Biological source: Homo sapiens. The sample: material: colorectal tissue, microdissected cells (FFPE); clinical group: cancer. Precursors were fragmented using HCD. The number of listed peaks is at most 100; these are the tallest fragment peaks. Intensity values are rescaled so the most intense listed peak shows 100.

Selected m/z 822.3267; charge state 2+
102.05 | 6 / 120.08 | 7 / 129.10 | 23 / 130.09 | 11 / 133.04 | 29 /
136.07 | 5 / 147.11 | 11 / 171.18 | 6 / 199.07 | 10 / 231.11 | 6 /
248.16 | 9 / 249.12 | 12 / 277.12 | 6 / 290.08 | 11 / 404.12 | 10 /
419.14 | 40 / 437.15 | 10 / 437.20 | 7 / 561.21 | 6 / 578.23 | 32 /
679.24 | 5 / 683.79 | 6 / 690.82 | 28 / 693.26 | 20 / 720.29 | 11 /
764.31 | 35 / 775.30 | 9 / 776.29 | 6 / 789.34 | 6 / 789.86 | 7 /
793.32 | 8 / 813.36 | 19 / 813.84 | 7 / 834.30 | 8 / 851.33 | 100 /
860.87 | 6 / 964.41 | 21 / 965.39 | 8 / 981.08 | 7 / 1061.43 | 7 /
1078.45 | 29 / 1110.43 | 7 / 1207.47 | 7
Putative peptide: EFC[Carbamidomethyl]ENLSADC[Carbamidomethyl]REN [secure]
Precursor error: +2.2 ppm
Protein match: Serine/threonine-protein phosphatase 2A 65 kDa regulatory subunit A alpha isoform (PPP2R1A, P30153)
Position in protein: 308-320
Observed mass: 1642.639 Da
Residues whose order the peaks leave open: E1-F2, C10-N13
Peak identities:
m/z 102.05: a1
m/z 120.08: immonium F
m/z 133.04: immonium C(cam)
m/z 249.12: a2
m/z 277.12: b2
m/z 290.08: C[Carbamidomethyl]E internal
m/z 404.12: C[Carbamidomethyl]EN internal
m/z 419.14: b3-H2O
m/z 437.15: b3
m/z 561.21: y4-NH3
m/z 578.23: y4
m/z 693.26: y5
m/z 764.31: y6
m/z 775.30: b6-H2O
m/z 776.29: b6-NH3
m/z 793.32: b6
m/z 834.30: y7-NH3
m/z 851.33: y7
m/z 964.41: y8
m/z 1061.43: y9-NH3
m/z 1078.45: y9